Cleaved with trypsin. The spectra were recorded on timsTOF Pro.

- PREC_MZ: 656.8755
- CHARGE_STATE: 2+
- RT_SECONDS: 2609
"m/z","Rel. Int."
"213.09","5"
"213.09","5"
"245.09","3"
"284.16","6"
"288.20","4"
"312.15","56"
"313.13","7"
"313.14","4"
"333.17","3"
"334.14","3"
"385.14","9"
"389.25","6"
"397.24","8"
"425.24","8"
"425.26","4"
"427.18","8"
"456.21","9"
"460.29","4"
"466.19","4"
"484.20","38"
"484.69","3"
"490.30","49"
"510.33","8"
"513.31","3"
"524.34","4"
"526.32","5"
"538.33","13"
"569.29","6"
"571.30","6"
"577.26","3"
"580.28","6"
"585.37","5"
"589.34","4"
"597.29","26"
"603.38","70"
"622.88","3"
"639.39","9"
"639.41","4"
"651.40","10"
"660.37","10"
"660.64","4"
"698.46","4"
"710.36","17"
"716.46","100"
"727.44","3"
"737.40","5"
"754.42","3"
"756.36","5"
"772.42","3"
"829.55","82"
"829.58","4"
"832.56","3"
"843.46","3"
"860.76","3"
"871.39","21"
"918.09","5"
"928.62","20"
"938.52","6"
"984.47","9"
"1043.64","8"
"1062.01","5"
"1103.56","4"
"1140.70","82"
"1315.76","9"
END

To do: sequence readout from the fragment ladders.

The precursor sits at m/z 656.8755 with charge 2+, so the neutral mass is 1311.736 Da.

Here is the y series, read from the C-terminus and starting from water plus a proton (19.018):
y2 288.20: +269.18 = a gap, perhaps L/I + R
y3 389.25: +101.05 = T
y4 490.30: +101.05 = T
y5 603.38: +113.08 = L/I
y6 716.46: +113.08 = L/I
y7 829.55: +113.09 = L/I
y8 928.62: +99.07 = V
y9 1043.64: +115.02 = D
y10 1140.70: +97.06 = P
Going from the last y ion to the whole peptide (MH+): 172.04 = a gap, perhaps D + G

b series | from N-terminus | start H+ (1.007):
b ion 385.14: +384.13 = an open gap
b ion 484.20: +99.06 = V
b ion 597.29: +113.09 = L/I
b ion 710.36: +113.07 = L/I

Reading, N- to C-terminus: {172.04}PDVLLLTT{269.18} (unresolved stretches are given as masses). L is written for L/I.

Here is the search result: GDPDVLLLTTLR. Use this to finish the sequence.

- GD: calculated 172.048, observed 172.04
- LR: calculated 269.185, observed 269.18
The whole peptide comes to 1311.740 Da, against 1311.736 measured.

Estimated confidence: near certain, 99%
Matched peaks: 213.09 = internal DP, 288.20 = y2+, 312.15 = internal PDV, 385.14 = b4+, 389.25 = y3+, 425.24 = internal PDVL, 427.18 = internal DPDV, 456.21 = a5+, 466.19 = b5-H2O+, 484.20 = b5+, 490.30 = y4+, 538.33 = internal PDVLL, 569.29 = a6+, 585.37 = y5-H2O+, 597.29 = b6+, 603.38 = y5+, 651.40 = internal PDVLLL, 698.46 = y6-H2O+, 710.36 = b7+, 716.46 = y6+, 829.55 = y7+, 928.62 = y8+, 1043.64 = y9+, 1140.70 = y10+